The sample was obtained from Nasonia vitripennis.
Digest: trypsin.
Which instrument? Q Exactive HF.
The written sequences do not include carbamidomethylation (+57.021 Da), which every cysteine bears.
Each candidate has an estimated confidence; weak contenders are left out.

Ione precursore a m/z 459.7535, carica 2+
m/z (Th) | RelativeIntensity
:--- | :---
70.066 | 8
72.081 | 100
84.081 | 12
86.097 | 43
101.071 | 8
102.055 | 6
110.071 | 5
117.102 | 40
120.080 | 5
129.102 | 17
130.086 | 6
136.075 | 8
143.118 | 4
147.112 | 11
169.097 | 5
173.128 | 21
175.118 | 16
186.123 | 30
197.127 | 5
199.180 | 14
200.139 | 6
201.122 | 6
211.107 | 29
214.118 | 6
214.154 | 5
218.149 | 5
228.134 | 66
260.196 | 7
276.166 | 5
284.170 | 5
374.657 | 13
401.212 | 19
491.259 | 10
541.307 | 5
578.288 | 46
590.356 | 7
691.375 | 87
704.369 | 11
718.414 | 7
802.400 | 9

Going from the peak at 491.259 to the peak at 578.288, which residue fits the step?
The match is serine (S): gap 87.029, residue mass 87.032.

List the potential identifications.
VQLSNTTR (99%)

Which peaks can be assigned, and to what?
* 175.118 = y1 +R
* 276.166 = y2 +T
* 491.259 = y4 +NT
* 578.288 = y5 +S
* 691.375 = y6 +L
* 228.134 = b2 +VQ
* 802.400 = y7-17
* 401.212 = y7-18^2
* 211.107 = b2-17
* 200.139 = a2
* 173.128 = internal-LS-28
* 201.122 = internal-LS
* 72.081 = imm(V)
* 86.097 = imm(L/I)
* 101.071 = imm(Q)

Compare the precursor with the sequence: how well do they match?
Referenced to the computed m/z of 459.7538, the error is -0.6 ppm.

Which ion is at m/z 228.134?
m/z 228.134 is b2: the first 2 residues (VQ), charge 1+.

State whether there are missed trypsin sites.
No.

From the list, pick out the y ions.
y1, y2, y4, y5 and y6.